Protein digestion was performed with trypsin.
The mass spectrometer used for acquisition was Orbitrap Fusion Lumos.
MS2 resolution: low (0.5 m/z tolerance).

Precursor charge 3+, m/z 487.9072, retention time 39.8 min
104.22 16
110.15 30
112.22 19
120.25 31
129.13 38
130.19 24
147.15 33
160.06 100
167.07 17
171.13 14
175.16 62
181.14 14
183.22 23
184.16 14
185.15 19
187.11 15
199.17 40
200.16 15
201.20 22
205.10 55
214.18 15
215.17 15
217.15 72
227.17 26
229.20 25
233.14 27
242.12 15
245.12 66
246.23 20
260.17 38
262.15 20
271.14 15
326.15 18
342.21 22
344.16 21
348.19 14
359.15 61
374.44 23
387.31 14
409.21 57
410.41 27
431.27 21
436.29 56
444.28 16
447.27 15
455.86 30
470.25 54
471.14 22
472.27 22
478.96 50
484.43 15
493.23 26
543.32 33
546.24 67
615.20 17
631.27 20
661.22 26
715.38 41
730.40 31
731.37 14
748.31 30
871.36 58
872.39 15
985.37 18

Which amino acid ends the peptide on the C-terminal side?
R, that is, arginine.

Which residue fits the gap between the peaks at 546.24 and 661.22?
The spacing of 114.98 matches aspartate (D), whose residue mass is 115.03.

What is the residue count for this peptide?
12 residues long.

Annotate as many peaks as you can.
[(175.16, "y1 +R"), (409.21, "y3 +PH"), (546.24, "y4 +H"), (661.22, "y5 +D"), (871.36, "y7 +PI"), (436.29, "y7^2"), (985.37, "y8 +N"), (493.23, "y8^2"), (615.20, "y10^2 +PF"), (233.14, "b2 +MT"), (205.10, "a2"), (110.15, "Imm-H"), (120.25, "Imm-F"), (872.39, "y7 13C")]

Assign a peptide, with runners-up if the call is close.
MTPFNPIDHPHR
How sure: firm